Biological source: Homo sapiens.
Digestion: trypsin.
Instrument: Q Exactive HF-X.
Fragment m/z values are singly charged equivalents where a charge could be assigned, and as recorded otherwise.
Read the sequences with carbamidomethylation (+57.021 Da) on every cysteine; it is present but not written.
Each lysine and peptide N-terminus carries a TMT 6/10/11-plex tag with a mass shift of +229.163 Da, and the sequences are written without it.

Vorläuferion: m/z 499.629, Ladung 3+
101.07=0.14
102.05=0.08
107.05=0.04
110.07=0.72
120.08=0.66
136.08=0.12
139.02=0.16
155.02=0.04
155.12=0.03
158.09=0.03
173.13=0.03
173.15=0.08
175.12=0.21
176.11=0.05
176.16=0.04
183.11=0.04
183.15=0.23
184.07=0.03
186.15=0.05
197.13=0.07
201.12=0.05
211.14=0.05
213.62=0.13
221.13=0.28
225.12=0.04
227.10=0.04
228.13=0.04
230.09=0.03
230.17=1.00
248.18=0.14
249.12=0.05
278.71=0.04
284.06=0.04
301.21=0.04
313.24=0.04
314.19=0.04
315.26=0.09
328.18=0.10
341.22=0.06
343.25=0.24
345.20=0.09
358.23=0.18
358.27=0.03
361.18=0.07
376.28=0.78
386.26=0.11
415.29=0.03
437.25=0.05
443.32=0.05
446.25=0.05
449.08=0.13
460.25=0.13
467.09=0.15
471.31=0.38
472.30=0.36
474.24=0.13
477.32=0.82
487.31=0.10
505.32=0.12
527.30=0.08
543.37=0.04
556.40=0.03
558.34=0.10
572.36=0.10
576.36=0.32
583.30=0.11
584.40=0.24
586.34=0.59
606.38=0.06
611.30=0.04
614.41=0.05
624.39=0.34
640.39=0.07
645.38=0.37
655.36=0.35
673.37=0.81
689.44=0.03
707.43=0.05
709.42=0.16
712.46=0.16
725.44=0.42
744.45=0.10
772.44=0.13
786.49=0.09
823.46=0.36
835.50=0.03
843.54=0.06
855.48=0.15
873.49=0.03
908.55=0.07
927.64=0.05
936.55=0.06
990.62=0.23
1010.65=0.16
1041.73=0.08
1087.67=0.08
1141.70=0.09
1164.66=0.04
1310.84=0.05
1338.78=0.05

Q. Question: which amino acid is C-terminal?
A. The residue is lysine (K).

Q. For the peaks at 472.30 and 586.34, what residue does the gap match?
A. Peak-to-peak difference 114.04; matches asparagine (N), residue mass 114.04.

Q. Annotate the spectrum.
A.
  102.05 Imm-E
  120.08 Imm-F
  230.17 tag ion
  315.26 a1
  343.25 b1
  358.27 y1-H2O
  376.28 y1
  472.30 b2
  477.32 y2
  558.34 a3
  586.34 b3
  606.38 y3-H2O
  624.39 y3
  645.38 a4
  655.36 b4-H2O
  673.37 b4
  707.43 y4-H2O
  725.44 y4
  744.45 a5
  772.44 b5
  855.48 b6-H2O
  873.49 b6

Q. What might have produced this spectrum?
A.
* LENSVTFTK: firm, 99%

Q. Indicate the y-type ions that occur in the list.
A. y1, y2, y3 and y4.

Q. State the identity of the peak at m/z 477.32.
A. m/z: 477.32 | Ion: y2 | Description: the last 2 residues (TK), charge 1+

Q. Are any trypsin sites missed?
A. Missed cleavages: none.

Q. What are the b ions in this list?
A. b1, b2, b3, b4, b5 and b6.